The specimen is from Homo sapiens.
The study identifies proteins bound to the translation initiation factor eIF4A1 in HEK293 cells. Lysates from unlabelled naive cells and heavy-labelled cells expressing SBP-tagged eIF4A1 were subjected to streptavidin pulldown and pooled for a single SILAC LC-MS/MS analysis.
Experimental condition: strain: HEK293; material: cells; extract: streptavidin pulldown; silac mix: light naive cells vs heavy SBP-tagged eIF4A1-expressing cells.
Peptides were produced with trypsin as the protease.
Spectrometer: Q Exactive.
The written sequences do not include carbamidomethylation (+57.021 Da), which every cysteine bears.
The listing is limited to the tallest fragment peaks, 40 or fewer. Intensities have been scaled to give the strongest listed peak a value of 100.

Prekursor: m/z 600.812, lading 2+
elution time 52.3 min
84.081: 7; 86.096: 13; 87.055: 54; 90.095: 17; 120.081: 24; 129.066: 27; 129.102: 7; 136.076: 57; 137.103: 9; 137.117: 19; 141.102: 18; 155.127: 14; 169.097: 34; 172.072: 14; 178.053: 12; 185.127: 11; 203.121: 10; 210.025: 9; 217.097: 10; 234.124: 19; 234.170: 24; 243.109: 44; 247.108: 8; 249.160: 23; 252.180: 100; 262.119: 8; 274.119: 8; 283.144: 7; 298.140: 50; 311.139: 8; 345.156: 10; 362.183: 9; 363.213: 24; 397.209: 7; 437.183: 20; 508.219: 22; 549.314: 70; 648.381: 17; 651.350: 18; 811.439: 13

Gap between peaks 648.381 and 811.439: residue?
A gap of 163.058 fits tyrosine (Y), residue mass 163.063.

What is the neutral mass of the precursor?
Computed: 1199.609 Da. Method: (m/z − 1.00728) × 2.

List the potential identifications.
AGNFYVPAEPK[+8.0142] (firm, 99%)

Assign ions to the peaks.
immonium N	87.055
immonium F	120.081
b2	129.066
immonium Y	136.076
y1-H2O	137.117
internal PA-CO	141.102
y1	155.127
internal PA	169.097
internal GN	172.072
internal NF-CO	234.124
y2-H2O	234.170
b3	243.109
y2	252.180
internal NF	262.119
internal FY-CO	283.144
internal PAE	298.140
internal FY	311.139
y3-H2O	363.213
internal VPAE	397.209
y5	549.314
y6	648.381
y7	811.439